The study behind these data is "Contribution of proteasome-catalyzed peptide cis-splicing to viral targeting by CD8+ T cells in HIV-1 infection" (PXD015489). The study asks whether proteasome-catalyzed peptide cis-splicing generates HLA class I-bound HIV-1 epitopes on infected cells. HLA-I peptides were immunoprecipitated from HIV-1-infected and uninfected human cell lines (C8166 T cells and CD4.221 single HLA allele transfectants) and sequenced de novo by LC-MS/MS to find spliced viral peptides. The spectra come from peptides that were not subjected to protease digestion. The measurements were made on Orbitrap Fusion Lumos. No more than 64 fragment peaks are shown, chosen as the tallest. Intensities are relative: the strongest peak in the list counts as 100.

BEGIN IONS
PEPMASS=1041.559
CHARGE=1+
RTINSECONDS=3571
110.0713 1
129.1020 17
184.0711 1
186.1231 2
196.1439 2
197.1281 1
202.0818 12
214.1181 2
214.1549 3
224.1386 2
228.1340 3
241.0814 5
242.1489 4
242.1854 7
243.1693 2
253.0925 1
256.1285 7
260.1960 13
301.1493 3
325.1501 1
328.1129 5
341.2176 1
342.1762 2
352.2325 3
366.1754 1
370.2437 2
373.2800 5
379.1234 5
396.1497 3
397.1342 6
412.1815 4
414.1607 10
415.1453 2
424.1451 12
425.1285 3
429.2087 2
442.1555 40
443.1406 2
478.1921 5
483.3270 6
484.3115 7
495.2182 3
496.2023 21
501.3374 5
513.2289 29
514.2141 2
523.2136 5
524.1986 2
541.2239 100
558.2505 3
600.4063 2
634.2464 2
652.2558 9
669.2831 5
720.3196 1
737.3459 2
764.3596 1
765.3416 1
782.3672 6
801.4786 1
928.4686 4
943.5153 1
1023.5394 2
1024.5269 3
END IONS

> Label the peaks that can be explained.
{"internal SN-18": 184.0711, "internal NV-28": 186.1231, "internal SN": 202.0818, "internal NV": 214.1181, "internal QL-28": 214.1549, "internal VQ": 228.1340, "b2": 241.0814, "internal QL": 242.1489, "y2-18": 242.1854, "y2": 260.1960, "internal SNV": 301.1493, "b3": 328.1129, "internal VQL": 341.2176, "internal NVQ": 342.1762, "internal QLK": 370.2437, "y3": 373.2800, "a4": 414.1607, "b4-18": 424.1451, "b4-17": 425.1285, "internal SNVQ": 429.2087, "b4": 442.1555, "y4-18": 483.3270, "y4-17": 484.3115, "y4": 501.3374, "a5": 513.2289, "b5-18": 523.2136, "b5-17": 524.1986, "b5": 541.2239, "y5": 600.4063, "b6-17": 652.2558, "b6": 669.2831, "b7-18": 764.3596, "b7-17": 765.3416, "b7": 782.3672, "y7": 801.4786, "precursor-18": 1023.5394, "precursor-17": 1024.5269}

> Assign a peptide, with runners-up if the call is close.
#1 (-17.03)-QESNVQLKL, confident